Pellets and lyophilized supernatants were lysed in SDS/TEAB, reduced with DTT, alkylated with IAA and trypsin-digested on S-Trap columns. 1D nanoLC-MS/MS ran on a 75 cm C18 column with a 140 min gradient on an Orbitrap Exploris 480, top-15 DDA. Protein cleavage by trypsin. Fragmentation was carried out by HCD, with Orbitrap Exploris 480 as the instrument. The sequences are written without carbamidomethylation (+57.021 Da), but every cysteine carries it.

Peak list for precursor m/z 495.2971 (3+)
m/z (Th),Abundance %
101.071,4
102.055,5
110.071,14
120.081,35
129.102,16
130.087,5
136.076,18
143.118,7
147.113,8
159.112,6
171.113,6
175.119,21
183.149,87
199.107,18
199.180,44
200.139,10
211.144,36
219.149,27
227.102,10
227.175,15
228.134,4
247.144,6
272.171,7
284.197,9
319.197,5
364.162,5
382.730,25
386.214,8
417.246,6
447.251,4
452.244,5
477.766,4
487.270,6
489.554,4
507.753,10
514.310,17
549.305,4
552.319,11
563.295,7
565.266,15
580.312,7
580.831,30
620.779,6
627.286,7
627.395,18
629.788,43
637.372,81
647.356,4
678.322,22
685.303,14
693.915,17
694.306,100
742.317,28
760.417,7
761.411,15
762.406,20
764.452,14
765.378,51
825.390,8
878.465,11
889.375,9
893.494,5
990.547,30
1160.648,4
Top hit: PIIGLPEHLKNPR
Confidence: 99%
Other possibilities: nothing close
PTMs: none
Cleavages seen: 12 of 12
Observed mass: 1482.869 Da
Assignments: 183.149 a(2); 637.372 y(11)^2+; 211.144 b(2); 580.831 y(10)^2+; 990.547 y(8); 382.730 y(6)^2+; 175.119 y(1); 627.395 y(5); 693.915 y(12)^2+; 514.310 y(4); 764.452 y(6); 110.071 immonium H; 552.319 y(9)^2+; 284.197 int IIG; 386.214 y(3); 272.171 y(2); 364.162 int PEH; 893.494 y(7); 102.055 immonium E; 447.251 y(7)^2+; 1160.648 y(10)